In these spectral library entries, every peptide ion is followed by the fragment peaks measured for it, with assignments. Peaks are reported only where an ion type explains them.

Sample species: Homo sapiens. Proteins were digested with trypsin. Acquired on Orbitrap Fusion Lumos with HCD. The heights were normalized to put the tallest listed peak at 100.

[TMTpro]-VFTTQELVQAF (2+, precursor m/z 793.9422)
  120.081/7 "imm. F"
  166.086/18 "y1"
  172.108/5 "int(QA-CO)"
  200.103/7 "int(QA)"
  212.103/4 "int(TQ-H2O)"
  228.134/11 "int(VQ)"
  230.114/10 "int(TQ)"
  258.109/18 "int(QE)"
  299.172/4 "int(VQA)"
  347.172/18 "y3-H2O"
  359.156/7 "int(TQE)"
  365.182/5 "y3"
  404.284/21 "b1"
  551.352/23 "b2"
  634.389/8 "b3-H2O"
  652.400/43 "b3"
  735.437/14 "b4-H2O"
  753.447/38 "b4"
  863.495/5 "b5-H2O"
  881.506/26 "b5"
  982.553/8 "a6"
  1010.548/100 "b6"
  1095.637/6 "a7"
  1123.632/40 "b7"
  1222.701/13 "b8"
Probability: 99%

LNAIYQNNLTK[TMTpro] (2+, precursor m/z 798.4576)
  136.076/12 "imm. Y"
  211.108/6 "b2-NH3"
  228.134/54 "b2"
  281.161/4 "b3-H2O"
  292.129/13 "int(YQ)"
  299.171/100 "b3"
  384.260/11 "a4"
  412.255/9 "b4"
  451.320/40 "y1"
  462.235/8 "int(NAIY)"
  552.368/72 "y2"
  665.452/29 "y3"
  762.468/4 "y4-NH3"
  779.495/24 "y4"
  876.512/9 "y5-NH3"
  893.537/40 "y5"
  1004.569/18 "y6-NH3"
  1021.595/19 "y6"
  1167.632/11 "y7-NH3"
  1184.658/35 "y7"
Probability: 99%

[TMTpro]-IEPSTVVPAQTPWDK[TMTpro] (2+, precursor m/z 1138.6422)
  418.299/42 "b1"
  451.321/42 "y1"
  547.342/71 "b2"
  849.479/94 "y4"
  931.542/48 "b6"
  1030.610/83 "b7"
  1246.675/100 "y8"
Probability: 90%

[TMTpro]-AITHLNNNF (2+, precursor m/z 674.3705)
  110.071/44 "imm. H"
  229.093/16 "int(NN)"
  355.220/24 "b4-H2O(2+)"
  364.225/100 "b4(2+)"
  376.252/20 "b1"
  420.767/31 "b5(2+)"
  477.788/37 "b6(2+)"
  489.336/34 "b2"
  534.810/24 "b7(2+)"
  572.373/23 "b3-H2O"
  583.318/11 "b8-NH3(2+)"
  590.384/90 "b3"
  591.832/11 "b8(2+)"
  665.858/20 "precursor-NH3(2+)"
  699.447/19 "a4"
  709.432/9 "b4-H2O"
  727.442/47 "b4"
  840.527/12 "b5"
Probability: 99%

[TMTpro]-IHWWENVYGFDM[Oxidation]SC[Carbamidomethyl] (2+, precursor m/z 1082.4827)
  120.081/13 "imm. F"
  136.076/12 "imm. Y"
  159.092/11 "imm. W"
  179.048/24 "y1"
  235.074/11 "int(M[Oxidation]S)"
  263.070/28 "int(DM[Oxidation])"
  266.080/42 "y2"
  305.214/20 "cleaved tag"
  320.124/23 "int(GFD)"
  390.303/24 "a1"
  395.105/14 "y3-H2O"
  413.116/21 "y3"
  418.299/62 "b1"
  483.187/11 "int(YGFD)"
  527.363/24 "a2"
  555.358/100 "b2"
  635.339/54 "b7(2+)"
  713.442/22 "a3"
  741.437/74 "b3"
  745.382/14 "b9(2+)"
  876.429/17 "b11(2+)"
  895.295/16 "y7"
  899.522/12 "a4"
  927.514/39 "b4"
  1056.559/44 "b5"
  1170.601/82 "b6"
  1241.676/30 "a7"
  1269.671/46 "b7"
  1432.732/22 "b8"
  1489.753/13 "b9"
Probability: 99%

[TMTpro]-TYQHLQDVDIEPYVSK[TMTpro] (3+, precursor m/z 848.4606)
  110.071/31 "imm. H"
  136.076/8 "imm. Y"
  233.128/15 "int(PY-CO)"
  261.123/15 "int(PY)"
  305.214/9 "cleaved tag"
  417.725/49 "b4(2+)"
  451.320/28 "y1"
  474.268/21 "b5(2+)"
  538.297/26 "b6(2+)"
  538.352/67 "y2"
  569.326/8 "b2"
  595.810/63 "b7(2+)"
  637.421/36 "y3"
  645.344/19 "b8(2+)"
  668.382/8 "y9-H2O(2+)"
  694.347/10 "b9-NH3(2+)"
  697.384/57 "b3"
  702.858/93 "b9(2+)"
  703.359/100 "b9(2+) 13C"
  759.400/7 "b10(2+)"
  759.901/7 "b10(2+) 13C"
  800.483/15 "y4"
  806.448/8 "a4"
  823.921/9 "b11(2+)"
  824.422/15 "b11(2+) 13C"
  834.443/27 "b4"
  897.536/90 "y5"
  947.526/14 "b5"
  1008.568/10 "y6-H2O"
  1026.580/13 "y6"
  1139.665/7 "y7"
  1254.687/8 "y8"
  1404.707/10 "b9"
Probability: 99%